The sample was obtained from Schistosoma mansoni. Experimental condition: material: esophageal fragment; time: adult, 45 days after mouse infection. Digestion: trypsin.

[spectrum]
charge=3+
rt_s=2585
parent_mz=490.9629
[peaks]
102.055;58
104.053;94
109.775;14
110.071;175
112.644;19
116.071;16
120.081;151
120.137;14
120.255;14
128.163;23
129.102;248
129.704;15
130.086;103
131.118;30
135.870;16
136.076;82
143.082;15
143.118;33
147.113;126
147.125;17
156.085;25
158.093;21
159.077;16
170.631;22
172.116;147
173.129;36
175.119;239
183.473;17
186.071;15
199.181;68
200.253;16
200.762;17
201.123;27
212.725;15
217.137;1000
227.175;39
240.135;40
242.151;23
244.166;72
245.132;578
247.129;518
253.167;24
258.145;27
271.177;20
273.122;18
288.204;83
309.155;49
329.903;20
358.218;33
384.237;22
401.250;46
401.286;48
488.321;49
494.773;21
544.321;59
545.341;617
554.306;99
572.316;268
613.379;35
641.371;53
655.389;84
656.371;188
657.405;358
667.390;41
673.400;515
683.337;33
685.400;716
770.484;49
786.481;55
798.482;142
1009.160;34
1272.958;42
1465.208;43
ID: IRNSTLLQGSIIR
Confidence: high
Chemical formula: C63H115N21O19
Monoisotopic mass: 1469.8678 Da
Mass error: -0.6 ppm
Cleavages seen: 9 of 12
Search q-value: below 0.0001
Protein match: mannose-1-phosphate guanylyltransferase (A0A3Q0KDS2)
Species: Schistosoma mansoni
Neutral mass: 1469.867 Da
Order not shown by the fragments: I1-N3, S4-T5
Assigned peaks:
ion	m/z
y1+	175.119
y2+	288.204
y3+	401.286
y4+	488.321
y5+	545.341
y6+	673.400
y7+	786.481
y10++	544.321
b3+	384.237
b5+	572.316
b6+	685.400
b7+	798.482
y1-NH3+	158.093
y2-NH3+	271.177
y6-H2O+	655.389
y6-NH3+	656.371
b2-NH3+	253.167
b5-H2O+	554.306
b6-H2O+	667.390
a6+	657.405
a7+	770.484
int. SI-CO	173.129
int. LL-CO	199.181
int. SI	201.123
int. LL	227.175
int. GSI-H2O	240.135
int. LQ	242.151
int. GSI	258.145
int. QGS	273.122